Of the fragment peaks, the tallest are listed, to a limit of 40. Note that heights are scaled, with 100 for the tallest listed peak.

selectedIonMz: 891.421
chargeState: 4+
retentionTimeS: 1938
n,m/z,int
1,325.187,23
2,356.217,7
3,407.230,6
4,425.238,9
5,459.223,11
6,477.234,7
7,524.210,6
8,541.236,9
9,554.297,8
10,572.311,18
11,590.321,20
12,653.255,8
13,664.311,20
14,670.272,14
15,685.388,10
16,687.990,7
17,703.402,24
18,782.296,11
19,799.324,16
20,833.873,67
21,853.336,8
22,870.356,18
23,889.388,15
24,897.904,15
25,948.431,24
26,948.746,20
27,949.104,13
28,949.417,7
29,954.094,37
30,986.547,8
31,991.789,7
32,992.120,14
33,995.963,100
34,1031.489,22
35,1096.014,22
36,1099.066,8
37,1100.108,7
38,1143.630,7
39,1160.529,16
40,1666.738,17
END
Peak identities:
1666.738 y_14
833.873 y_14++
897.904 y_15++
995.963 y_17++
664.311 y_17+++
1031.489 y_18++
687.990 y_18+++
1160.529 y_20++
954.094 y_25+++
991.789 y_26+++
356.217 b_3
590.321 b_5
703.402 b_6
889.388 y_15-NH3++
425.238 b_4-H2O
572.311 b_5-H2O
685.388 b_6-H2O
325.187 internal-PVQ
541.236 internal-PSNNQ
992.120 y_26+++ isotope
Interpretation: ELLSFLPSNNQEEAPVQPC(+57.02)EDDAFRAEESLK, 90%
Chemical formula: C153H236N40O56S
Cleavages seen: 8 of 30
From protein: Propionyl-CoA carboxylase beta chain (pccB, Q1DDA0)
Residues: 246-276
Precursor neutral mass: 3561.655 Da
Stretches of unproven order: E1-L3, S4-F5, P7-Q11, P15-V16, P18-K31

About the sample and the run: The material is from Myxococcus xanthus DK 1622. The sample: strain: DK1622 background; material: cells. Protease used: trypsin. Fragment spectra were generated by HCD and measured on Orbitrap Exploris 480.